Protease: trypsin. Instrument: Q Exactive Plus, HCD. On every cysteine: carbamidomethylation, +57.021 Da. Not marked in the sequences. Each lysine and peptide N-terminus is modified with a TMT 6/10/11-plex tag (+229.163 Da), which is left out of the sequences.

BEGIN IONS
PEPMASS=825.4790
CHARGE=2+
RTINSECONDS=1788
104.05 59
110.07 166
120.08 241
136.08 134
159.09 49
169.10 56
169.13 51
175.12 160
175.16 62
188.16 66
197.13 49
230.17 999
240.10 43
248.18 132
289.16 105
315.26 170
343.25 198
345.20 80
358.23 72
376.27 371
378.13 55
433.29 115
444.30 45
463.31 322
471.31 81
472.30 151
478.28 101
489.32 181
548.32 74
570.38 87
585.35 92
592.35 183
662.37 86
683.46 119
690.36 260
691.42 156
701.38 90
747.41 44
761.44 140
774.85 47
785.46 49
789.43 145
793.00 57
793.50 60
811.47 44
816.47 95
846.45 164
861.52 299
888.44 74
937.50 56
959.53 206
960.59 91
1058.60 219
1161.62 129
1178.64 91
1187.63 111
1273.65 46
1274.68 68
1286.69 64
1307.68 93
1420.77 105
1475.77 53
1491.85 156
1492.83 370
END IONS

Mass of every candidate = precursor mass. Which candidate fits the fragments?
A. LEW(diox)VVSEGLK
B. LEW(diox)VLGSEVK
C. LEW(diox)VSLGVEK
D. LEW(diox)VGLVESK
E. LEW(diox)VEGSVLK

D, peptide LEW(diox)VGLVESK. Tally of matched b and y ions: 11 for A, 12 for B, 10 for C, 17 for D and 11 for E.

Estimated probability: 90%
Marked peaks: imm W 159.09, tag ion 230.17, a1 315.26, b1 343.25, y1 376.27, a2 444.30, y2 463.31, b2 472.30, y3 592.35, a3 662.37, b3 690.36, y4 691.42, a4 761.44, b4 789.43, p-H2O²⁺ 816.47, b5 846.45, y6 861.52, b6 959.53, y7 960.59, b7 1058.60, y8-NH3 1161.62, y8 1178.64, b8 1187.63, b9 1274.68, y9 1307.68